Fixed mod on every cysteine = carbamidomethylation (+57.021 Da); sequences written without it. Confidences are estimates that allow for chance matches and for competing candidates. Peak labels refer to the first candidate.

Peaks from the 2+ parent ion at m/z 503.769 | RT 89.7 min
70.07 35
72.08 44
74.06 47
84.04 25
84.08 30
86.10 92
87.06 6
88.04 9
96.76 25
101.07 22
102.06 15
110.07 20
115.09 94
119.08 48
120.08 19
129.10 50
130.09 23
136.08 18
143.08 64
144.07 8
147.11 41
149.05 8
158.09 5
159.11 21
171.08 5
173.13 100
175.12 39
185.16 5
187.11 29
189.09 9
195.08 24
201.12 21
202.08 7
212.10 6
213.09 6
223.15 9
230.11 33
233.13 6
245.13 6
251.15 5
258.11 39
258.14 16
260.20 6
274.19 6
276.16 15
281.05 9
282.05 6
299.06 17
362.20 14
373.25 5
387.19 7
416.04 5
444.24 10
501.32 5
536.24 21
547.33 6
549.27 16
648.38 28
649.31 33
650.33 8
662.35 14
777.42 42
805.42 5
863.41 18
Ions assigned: y1 = 175.12; y2 = 274.19; y3 = 373.25; y4 = 501.32; y5 = 648.38; y6 = 777.42; b2 = 230.11; y1-NH3 = 158.09; y7-H2O++ = 444.24; b2-H2O = 212.10; b2-NH3 = 213.09; a1 = 74.06; Imm-V = 72.08; Imm-E-H2O = 84.04; Imm-Q = 101.07; Imm-E = 102.06; Imm-F = 120.08
Putative peptide: TQEFQVVR (confidence 99%)
Mods: none
Molecular formula: C44H71N13O14
Calculated monoisotopic mass: 1005.5243 Da
Explained intensity: 25%
Bond coverage: 6 of 7
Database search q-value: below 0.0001
Neutral mass: 1005.523 Da

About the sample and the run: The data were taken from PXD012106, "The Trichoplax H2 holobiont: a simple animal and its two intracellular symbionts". Species sampled: Trichoplax sp. H2. Protease: trypsin. Spectra were recorded on Q Exactive using HCD fragmentation.